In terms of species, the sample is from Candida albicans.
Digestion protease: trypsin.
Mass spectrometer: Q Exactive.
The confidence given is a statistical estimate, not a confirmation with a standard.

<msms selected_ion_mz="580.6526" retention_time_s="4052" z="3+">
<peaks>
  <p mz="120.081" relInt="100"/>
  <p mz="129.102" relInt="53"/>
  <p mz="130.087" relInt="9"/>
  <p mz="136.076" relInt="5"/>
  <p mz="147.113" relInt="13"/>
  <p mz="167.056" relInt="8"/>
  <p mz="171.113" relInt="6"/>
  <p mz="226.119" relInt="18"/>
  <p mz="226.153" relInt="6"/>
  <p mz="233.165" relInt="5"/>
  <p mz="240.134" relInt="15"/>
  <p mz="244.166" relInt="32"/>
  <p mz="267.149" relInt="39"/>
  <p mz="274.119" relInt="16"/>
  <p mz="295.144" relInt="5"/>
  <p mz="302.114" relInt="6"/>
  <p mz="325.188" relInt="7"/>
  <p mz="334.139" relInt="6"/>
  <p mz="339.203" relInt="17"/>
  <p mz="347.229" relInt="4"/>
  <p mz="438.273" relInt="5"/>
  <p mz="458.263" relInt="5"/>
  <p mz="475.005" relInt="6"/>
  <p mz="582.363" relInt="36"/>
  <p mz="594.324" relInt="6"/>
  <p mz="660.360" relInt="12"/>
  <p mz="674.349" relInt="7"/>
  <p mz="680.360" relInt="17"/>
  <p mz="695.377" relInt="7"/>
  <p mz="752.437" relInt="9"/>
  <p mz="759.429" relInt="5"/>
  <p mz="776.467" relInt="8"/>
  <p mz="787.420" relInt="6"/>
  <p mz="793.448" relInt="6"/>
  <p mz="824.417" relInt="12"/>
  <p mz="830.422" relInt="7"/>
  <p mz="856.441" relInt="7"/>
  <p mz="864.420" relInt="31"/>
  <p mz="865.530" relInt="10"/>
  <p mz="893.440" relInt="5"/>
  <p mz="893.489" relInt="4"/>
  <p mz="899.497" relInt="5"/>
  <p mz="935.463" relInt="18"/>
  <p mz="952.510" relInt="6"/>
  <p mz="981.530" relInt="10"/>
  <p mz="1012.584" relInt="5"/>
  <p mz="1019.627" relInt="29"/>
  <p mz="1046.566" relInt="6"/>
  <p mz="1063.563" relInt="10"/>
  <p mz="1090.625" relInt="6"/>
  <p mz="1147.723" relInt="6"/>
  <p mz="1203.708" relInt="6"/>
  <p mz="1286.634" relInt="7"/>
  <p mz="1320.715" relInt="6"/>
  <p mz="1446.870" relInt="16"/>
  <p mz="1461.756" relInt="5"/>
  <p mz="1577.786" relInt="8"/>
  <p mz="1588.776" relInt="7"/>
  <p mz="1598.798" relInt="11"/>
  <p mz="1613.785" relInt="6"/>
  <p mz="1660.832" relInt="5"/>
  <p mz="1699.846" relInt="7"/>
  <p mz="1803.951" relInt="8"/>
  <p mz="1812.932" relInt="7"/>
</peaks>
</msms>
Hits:
1) TTKDTLVSTLFE[Carbamidomethyl]LSK	0.80
2) anything else	0.20
Measured neutral mass: 1738.936 Da
Fragment ions: 120.081 (imm F), 129.102 (y1-H2O+), 130.087 (y1-NH3+), 147.113 (y1+), 267.149 (y4++), 347.229 (y3+), 458.263 (int KDTL), 660.360 (b6+), 680.360 (y5+), 759.429 (b7+), 793.448 (y6+), 981.530 (y8+), 1063.563 (y9-NH3+)